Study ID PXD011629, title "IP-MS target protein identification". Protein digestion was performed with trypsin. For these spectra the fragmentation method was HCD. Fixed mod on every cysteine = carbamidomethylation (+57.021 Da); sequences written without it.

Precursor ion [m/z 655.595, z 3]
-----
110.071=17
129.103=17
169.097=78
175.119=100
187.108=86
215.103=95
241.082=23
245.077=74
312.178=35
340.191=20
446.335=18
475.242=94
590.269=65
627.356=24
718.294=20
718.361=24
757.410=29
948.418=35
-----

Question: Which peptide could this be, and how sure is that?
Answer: VDEEGDENEDDKDYHR
Est. probability: 99%

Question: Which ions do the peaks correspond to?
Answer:
H immonium 110.071
y1 175.119
a2 187.108
b2 215.103
DE internal 245.077
y2 312.178
y3 475.242
y4 590.269
y11++ 718.294
y5 718.361
y7 948.418

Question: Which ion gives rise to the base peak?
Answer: The ion y1 gives the peak at m/z 175.119; it corresponds to the last residue (R), charge 1+.

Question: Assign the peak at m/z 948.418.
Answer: The peak at m/z 948.418 is y7: the last 7 residues (DDKDYHR), charge 1+.